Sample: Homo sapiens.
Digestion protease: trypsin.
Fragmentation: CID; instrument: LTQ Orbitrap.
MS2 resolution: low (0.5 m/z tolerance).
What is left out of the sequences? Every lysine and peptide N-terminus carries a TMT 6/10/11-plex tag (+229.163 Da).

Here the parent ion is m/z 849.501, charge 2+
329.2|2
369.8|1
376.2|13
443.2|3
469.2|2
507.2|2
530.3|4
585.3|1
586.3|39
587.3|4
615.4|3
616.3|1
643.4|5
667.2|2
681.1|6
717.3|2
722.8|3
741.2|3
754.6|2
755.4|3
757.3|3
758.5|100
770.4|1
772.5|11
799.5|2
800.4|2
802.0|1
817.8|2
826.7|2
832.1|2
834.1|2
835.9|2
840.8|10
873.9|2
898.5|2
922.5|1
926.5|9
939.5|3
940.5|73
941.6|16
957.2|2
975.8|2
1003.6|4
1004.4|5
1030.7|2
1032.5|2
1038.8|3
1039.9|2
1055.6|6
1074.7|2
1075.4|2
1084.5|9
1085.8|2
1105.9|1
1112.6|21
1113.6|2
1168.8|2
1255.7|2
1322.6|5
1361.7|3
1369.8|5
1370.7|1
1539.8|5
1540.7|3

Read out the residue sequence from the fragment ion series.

The precursor at m/z 849.501, charge 2+, has a neutral mass of 1696.987 Da.

y ladder from the C-terminus, baseline water + proton = 19.018:
y1 376.2: +357.2 = K(+229.16)
y3 586.3: +210.1 = perhaps L/I + P (order unknown)
y4 772.5: +186.2 = W
y6 940.5: +168.0 = perhaps A + P (order unknown)
y7 1055.6: +115.1 = D
y9 1255.7: +200.1 = perhaps A + E, or C + P, or L/I + S, or T + V (order unknown)
y10 1369.8: +114.1 = N
Intact peptide (MH+) less the final y ion: 328.2 = V with the terminal +229.16

b series, N-terminal residue first, counted from a proton (1.007):
b1 329.2: +328.2 = V with the terminal +229.16
b2 443.2: +114.0 = N
b3 530.3: +87.1 = S
b4 643.4: +113.1 = L/I
b5 758.5: +115.1 = D
b7 926.5: +168.0 = perhaps A + P (order unknown)
b8 1112.6: +186.1 = W
b10 1322.6: +210.0 = perhaps L/I + P (order unknown)
From the end of the b ladder to the whole peptide (MH+, less water): 357.4 = K(+229.16)

What the steps support is VNSLD(168.0 Da)W(210.0 Da)K; they leave the rest open. I and L are not distinguished.

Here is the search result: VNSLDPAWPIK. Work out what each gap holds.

Gap 168.0 -> PA (168.090)
Gap 210.0 -> PI (210.137)
Peptide mass: 1696.992 Da (calculated).

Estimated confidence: 0.99
Matched peaks: 376.2 = y(1), 586.3 = y(3), 772.5 = y(4), 940.5 = y(6), 1055.6 = y(7), 1255.7 = y(9), 1369.8 = y(10), 329.2 = b(1), 443.2 = b(2), 530.3 = b(3), 643.4 = b(4), 758.5 = b(5), 926.5 = b(7), 1112.6 = b(8), 1322.6 = b(10), 755.4 = y(4)-NH3, 615.4 = a(4), 1084.5 = a(8), 587.3 = y(3) M+1, 941.6 = y(6) M+1, 1113.6 = b(8) M+1, 1370.7 = y(10) M+1